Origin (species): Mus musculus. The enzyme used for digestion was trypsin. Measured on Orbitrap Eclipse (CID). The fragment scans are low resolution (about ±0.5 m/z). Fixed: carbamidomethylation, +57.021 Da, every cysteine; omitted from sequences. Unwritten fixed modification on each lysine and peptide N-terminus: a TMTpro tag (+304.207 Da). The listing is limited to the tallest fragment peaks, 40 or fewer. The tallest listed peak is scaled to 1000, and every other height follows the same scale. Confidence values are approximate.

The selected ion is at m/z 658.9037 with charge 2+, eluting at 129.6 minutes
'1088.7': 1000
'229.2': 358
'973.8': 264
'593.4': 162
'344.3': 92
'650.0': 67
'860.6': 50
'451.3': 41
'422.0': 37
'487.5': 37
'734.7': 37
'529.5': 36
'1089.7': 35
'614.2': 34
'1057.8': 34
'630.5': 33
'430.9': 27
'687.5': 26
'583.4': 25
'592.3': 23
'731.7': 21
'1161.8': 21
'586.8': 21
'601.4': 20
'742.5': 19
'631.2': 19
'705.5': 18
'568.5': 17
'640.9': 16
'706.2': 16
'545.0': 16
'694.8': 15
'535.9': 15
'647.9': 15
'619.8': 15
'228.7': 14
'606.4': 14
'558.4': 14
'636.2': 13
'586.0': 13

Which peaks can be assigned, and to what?
229.2 = y2; 344.3 = y3; 687.5 = y6; 630.5 = b3; 731.7 = b4; 860.6 = b5; 973.8 = b6; 1088.7 = b7; 650.0 = precursor-H2O++; 1089.7 = b7 iso1

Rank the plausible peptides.
VIITEIDPI, 99%

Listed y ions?
y2, y3 and y6.

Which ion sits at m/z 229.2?
m/z 229.2 is assigned as y2, that is, the last 2 residues (PI), charge 1+.